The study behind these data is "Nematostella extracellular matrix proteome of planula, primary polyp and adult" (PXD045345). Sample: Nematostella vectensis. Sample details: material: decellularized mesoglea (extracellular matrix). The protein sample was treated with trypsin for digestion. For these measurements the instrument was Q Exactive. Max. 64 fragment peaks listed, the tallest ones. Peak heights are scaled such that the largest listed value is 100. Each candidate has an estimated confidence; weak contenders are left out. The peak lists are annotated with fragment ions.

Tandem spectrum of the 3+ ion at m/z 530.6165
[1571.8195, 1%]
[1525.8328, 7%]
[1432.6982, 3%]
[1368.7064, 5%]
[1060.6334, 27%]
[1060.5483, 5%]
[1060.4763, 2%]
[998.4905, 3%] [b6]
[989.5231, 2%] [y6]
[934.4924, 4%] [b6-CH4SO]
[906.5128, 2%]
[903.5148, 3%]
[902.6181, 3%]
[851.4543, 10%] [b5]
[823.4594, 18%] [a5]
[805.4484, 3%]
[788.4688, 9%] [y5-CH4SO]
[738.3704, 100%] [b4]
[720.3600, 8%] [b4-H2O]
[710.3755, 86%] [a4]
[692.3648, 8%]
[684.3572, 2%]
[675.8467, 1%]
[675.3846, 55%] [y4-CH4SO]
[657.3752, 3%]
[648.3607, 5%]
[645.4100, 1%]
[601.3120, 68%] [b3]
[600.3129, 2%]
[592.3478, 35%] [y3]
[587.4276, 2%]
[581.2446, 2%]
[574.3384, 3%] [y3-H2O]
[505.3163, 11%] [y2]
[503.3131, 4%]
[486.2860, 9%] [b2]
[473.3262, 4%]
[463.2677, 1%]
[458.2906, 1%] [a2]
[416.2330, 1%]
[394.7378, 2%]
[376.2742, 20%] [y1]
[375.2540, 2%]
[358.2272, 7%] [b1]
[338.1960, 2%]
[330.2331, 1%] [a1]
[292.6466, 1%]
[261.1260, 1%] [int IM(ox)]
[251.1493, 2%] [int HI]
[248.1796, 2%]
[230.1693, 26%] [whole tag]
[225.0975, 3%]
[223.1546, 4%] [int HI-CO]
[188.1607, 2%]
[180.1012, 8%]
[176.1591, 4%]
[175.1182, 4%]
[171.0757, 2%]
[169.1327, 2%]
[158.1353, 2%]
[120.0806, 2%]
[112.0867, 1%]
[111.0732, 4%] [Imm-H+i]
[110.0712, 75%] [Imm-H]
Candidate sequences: {"(tmt)-QQDHIM(ox)SEK(tmt)": "very strong"}
Elemental formula: C61[13C]8H114N16[15N]2O22S | Mass error: -0.5 ppm | Backbone bonds with an ion: 8 of 8 | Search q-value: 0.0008 | Protein: cGMP-dependent protein kinase (NEMVEDRAFT_v1g244400, A7SCZ7) | Residues: 393-401 | Organism: Nematostella vectensis | Observed mass: 1588.828 Da | Order taken from the database: none